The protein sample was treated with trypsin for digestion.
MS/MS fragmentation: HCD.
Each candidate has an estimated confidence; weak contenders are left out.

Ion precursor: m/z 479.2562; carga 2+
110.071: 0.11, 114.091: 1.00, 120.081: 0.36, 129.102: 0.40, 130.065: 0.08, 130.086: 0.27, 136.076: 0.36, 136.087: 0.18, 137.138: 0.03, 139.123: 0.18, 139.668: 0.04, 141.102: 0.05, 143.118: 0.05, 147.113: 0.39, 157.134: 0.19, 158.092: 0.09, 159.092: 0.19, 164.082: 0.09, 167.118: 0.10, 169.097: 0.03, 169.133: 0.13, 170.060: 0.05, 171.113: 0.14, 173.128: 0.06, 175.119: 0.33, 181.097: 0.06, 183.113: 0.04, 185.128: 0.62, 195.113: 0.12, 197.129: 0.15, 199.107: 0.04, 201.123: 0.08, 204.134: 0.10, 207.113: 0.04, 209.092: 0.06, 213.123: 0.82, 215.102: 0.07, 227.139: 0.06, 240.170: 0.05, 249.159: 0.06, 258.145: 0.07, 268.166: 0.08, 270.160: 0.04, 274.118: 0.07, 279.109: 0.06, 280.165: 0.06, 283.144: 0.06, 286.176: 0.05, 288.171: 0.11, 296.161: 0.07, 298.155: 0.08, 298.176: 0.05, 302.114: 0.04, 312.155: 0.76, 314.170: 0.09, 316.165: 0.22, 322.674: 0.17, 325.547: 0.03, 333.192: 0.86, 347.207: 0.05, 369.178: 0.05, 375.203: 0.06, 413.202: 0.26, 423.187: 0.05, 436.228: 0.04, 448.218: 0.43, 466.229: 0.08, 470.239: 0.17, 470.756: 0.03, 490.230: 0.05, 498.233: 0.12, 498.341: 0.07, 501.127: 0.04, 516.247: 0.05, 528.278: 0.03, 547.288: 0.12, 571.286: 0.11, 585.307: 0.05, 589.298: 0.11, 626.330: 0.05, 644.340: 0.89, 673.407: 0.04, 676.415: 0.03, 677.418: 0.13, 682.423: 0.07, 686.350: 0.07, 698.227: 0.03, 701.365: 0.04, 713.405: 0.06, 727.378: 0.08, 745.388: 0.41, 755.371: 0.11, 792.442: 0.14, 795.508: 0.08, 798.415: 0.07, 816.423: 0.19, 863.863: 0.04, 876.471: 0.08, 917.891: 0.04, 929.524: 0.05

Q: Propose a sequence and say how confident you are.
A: [Acetyl]-VATPVDWK, secure

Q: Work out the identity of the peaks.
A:
mz,ion
114.091,a1
644.340,y5
333.192,y2
213.123,b2
312.155,int(PVD)
185.128,a2
448.218,y3
745.388,y6
129.102,y1-H2O
147.113,y1
130.086,y1-NH3
413.202,int(TPVD)
316.165,y2-NH3
816.423,y7
159.092,imm. W
322.674,y5 2+
197.129,int(PV)
171.113,int(TP-CO)
169.133,int(PV-CO)
547.288,y4
195.113,b2-H2O
498.233,int(PVDW)
314.170,b3
727.378,y6-H2O
798.415,y7-H2O
215.102,int(VD)
274.118,int(DW-CO)
296.161,b3-H2O
181.097,int(TP-H2O)
280.165,int(TPV-H2O)
286.176,a3
626.330,y5-H2O
298.176,int(TPV)
302.114,int(DW)
199.107,int(TP)